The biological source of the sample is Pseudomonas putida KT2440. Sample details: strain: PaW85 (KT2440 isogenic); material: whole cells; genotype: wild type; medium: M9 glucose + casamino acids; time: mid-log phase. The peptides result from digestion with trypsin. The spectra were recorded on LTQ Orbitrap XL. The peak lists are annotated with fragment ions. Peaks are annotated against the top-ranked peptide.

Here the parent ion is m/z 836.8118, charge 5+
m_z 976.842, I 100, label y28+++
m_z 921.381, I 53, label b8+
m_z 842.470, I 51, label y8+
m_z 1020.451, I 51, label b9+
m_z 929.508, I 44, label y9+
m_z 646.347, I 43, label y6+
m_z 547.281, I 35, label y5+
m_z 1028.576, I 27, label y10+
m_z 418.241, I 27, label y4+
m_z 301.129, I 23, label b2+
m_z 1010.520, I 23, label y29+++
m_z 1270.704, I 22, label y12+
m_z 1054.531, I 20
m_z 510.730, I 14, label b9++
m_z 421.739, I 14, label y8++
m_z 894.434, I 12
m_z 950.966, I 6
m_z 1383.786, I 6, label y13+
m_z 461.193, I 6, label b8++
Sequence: YHQGFSSNVMTPGGEVHLAMAFNPSHLEIVSPVVEGSVR
Certainty: strong
Matched intensity: 93%
Bond coverage: 13 of 38
Taxon: Pseudomonas putida
Measured neutral mass: 4179.023 Da